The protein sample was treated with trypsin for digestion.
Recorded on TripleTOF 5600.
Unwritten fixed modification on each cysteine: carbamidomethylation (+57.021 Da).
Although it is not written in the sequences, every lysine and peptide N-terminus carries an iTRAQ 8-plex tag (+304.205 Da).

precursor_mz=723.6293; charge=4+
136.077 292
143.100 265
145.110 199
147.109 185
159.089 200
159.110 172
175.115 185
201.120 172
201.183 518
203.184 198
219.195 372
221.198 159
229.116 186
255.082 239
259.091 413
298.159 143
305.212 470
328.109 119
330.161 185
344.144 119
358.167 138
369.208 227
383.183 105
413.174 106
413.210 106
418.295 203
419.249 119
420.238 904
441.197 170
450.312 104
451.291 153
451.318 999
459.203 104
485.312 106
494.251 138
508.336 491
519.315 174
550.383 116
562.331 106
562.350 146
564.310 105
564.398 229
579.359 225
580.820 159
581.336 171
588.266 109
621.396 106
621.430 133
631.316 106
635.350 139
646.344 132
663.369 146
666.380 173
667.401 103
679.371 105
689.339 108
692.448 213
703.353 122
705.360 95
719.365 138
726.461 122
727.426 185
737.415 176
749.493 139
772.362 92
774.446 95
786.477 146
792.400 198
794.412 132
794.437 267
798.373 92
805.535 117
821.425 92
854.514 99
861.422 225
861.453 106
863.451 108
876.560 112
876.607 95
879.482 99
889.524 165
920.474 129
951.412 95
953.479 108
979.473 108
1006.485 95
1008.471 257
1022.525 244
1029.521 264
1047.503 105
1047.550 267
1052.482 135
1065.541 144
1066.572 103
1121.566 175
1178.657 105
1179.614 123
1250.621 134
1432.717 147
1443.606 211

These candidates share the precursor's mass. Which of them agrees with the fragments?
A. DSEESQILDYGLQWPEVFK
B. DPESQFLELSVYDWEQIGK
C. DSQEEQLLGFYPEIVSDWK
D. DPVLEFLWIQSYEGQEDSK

Select B (DPESQFLELSVYDWEQIGK).

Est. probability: 99%
Fragment annotation: 451.318 (y1 +K) | 508.336 (y2 +G) | 621.430 (y3 +I) | 749.493 (y4 +Q) | 1179.614 (y7 +DWE) | 420.238 (b1 +D) | 646.344 (b3 +PE) | 861.422 (b5 +SQ) | 1121.566 (b7 +FL) | 1250.621 (b8 +E) | 1432.717 (b10-H2O) | 719.365 (p-NH3++++) | 136.077 (immonium Y) | 159.089 (immonium W) | 305.212 (whole tag)